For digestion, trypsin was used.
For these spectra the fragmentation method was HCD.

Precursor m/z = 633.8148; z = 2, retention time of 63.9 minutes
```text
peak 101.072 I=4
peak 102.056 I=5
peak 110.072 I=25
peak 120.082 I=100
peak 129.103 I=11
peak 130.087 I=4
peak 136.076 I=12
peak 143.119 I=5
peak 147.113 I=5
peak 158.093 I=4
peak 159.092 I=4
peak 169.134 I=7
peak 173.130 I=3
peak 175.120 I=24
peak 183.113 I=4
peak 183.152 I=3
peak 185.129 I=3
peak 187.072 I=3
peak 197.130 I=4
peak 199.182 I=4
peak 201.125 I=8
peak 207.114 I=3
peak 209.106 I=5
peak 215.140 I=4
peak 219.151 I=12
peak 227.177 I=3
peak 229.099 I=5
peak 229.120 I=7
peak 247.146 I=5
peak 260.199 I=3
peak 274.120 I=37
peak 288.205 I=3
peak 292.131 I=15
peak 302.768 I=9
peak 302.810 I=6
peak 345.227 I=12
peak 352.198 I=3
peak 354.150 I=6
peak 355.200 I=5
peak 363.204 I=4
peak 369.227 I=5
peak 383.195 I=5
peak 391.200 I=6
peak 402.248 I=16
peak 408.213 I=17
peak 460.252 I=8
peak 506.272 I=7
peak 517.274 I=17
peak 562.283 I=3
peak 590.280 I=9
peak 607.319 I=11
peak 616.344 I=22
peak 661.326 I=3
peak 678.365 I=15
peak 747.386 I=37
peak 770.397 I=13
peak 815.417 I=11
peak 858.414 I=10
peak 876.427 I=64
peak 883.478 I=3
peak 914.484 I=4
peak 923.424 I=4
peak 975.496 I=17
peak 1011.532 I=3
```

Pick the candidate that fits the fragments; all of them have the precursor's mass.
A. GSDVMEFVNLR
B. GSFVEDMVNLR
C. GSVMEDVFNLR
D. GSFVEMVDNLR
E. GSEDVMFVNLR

GSFVEMVDNLR, listed as D. b and y ions with a match: 3 for A, 8 for B, 3 for C, 10 for D and 3 for E.

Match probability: 99%
Fragment annotation:
102.056,immonium E
120.082,immonium F
158.093,y1-NH3
175.120,y1
201.125,int. VE-CO
219.151,int. FV-CO
229.120,int. VE
247.146,int. FV
274.120,b3-H2O
288.205,y2
292.131,b3
363.204,a4
391.200,b4
402.248,y3
517.274,y4
616.344,y5
747.386,y6
858.414,y7-H2O
876.427,y7
975.496,y8